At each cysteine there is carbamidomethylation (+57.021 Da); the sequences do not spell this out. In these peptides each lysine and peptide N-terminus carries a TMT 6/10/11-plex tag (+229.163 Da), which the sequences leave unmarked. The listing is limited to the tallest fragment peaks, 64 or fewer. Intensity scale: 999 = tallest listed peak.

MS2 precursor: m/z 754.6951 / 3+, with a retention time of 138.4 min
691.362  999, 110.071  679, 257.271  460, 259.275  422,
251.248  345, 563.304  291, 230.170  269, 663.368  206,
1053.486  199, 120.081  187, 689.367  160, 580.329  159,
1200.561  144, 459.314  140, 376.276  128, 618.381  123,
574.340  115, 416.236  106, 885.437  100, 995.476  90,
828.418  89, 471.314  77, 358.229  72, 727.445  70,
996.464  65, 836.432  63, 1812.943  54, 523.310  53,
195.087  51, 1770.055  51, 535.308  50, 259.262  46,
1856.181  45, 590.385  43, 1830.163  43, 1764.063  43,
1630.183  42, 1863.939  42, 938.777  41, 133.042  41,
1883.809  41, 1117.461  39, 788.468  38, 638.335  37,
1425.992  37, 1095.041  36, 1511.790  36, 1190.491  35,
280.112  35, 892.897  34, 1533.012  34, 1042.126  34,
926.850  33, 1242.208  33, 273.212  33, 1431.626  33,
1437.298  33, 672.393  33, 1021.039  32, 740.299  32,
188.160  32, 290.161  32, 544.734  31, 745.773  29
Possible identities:
1. GEFQHGLFGCFDDM[Oxidation]K [99%]
Calculated mass: 2261.0651 Da
Precursor error: -0.7 ppm
Intensity explained: 57%
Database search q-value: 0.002
Source protein: Uncharacterized protein (MGAL_10B061563, A0A8B6DSU5)
Taxon: Mytilus galloprovincialis
Residues the ladder does not order: G1-E2, L7-D12
Fragment annotation:
110.071  imm H
120.081  imm F
133.042  imm C(cam)
230.170  intact tag
376.276  y1
416.236  b2
459.314  y2-CH4SO
523.310  y2
535.308  a3
563.304  b3
574.340  y3-CH4SO
638.335  y3
663.368  a4
689.367  y4-CH4SO
691.362  b4
828.418  b5
836.432  y5-CH4SO
885.437  b6
996.464  y6-CH4SO
1053.486  y7-CH4SO
1200.561  y8-CH4SO

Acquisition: Organism: Mytilus galloprovincialis. Conditions of this sample: run type: fraction series; material: gills; mixed conditions: control, solvent control (acetone) and TDCPP 10 µg/L at 7 and 28 days; extract: high pH reversed-phase peptide fraction; fraction: fraction 5. Proteins were subjected to digestion with trypsin. Analysis was carried out on LTQ Orbitrap Elite.